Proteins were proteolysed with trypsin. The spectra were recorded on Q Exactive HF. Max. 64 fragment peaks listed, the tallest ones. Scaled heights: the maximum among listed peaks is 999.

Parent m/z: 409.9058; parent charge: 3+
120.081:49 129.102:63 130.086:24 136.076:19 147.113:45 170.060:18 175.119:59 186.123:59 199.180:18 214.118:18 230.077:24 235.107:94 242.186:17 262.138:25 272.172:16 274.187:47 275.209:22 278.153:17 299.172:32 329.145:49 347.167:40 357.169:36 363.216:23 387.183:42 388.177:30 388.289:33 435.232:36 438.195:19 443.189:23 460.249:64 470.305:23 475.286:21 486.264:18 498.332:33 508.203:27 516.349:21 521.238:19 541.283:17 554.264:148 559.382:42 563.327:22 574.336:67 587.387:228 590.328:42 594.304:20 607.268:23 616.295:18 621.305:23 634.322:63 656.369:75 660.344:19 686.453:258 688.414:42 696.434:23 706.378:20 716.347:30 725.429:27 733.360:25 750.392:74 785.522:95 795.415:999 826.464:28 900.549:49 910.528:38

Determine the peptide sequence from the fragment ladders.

The precursor ion at m/z 409.9058 carries charge 3+, so its neutral mass is 1226.696 Da.

From a start of water plus a proton (19.018), the y ions read from the C-terminal end:
y1 147.113: +128.095 = K
y2 275.209: +128.096 = K
y3 388.289: +113.080 = L/I
y4 516.349: +128.060 = Q
y5 587.387: +71.038 = A
y6 686.453: +99.066 = V
y7 785.522: +99.069 = V
y8 900.549: +115.027 = D
From the last y ion to the whole peptide (MH+): 327.15 = a gap of unknown composition

Series: b; read from: N-terminus; start: a proton (1.007):
b2 214.118: +213.111 = possibly G + R, or N + V (order not shown)
b4 443.189: +229.071 = possibly D + N (order not shown)

The complement of y 900.549 lies 114.04 from b 214.118: N

The steps fix <gap 213.111>NDVVAQLKK, where a mass stands for residues that they leave open. I and L are not distinguished.

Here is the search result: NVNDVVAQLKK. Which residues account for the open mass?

213.111 Da is NV, whose residues add up to 213.111.
Calculated mass 1226.698 Da; observed 1226.696 Da.

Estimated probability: 99%
Peak identities: [(686.453, "y6"), (587.387, "y5"), (785.522, "y7"), (129.102, "y1-18"), (186.123, "a2"), (900.549, "y8"), (329.145, "int. VND"), (147.113, "y1"), (388.289, "y3"), (299.172, "int. VAQ"), (130.086, "y1-17"), (443.189, "b4"), (275.209, "y2"), (516.349, "y4"), (214.118, "b2")]